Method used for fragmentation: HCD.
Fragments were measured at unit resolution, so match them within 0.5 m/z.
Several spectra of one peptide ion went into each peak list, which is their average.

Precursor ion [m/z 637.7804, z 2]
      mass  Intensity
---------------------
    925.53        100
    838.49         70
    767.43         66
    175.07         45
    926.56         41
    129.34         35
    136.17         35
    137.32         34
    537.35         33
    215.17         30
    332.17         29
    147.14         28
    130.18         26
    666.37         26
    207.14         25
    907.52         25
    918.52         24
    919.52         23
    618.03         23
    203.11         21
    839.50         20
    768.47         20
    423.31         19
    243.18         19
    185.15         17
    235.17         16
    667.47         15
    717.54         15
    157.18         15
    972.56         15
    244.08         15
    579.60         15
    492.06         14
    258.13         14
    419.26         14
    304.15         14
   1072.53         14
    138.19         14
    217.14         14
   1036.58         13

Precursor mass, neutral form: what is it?
A neutral mass of 1273.546 Da follows from (m/z − 1.00728) × 2.

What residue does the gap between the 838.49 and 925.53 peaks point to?
gap=87.04; residue=serine (S); residue mass=87.03

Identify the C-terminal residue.
Lysine, written K.

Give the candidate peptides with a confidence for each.
DSFSATENFEK
How sure: almost certain, 99%
Also possible: n/a

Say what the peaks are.
147.14 is y_1, 423.31 is y_3, 537.35 is y_4, 666.37 is y_5, 767.43 is y_6, 838.49 is y_7, 925.53 is y_8, 1072.53 is y_9, 203.11 is b_2, 258.13 is y_2-H2O, 907.52 is y_8-H2O, 185.15 is b_2-H2O, 332.17 is b_3-H2O, 419.26 is b_4-H2O, 175.07 is a_2, 768.47 is y_6 isotope, 839.50 is y_7 isotope, 926.56 is y_8 isotope

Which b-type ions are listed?
b2.

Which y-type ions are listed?
y1, y3, y4, y5, y6, y7, y8 and y9.

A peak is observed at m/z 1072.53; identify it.
Identity of m/z 1072.53: y_9 - the last 9 residues (FSATENFEK), charge 1+.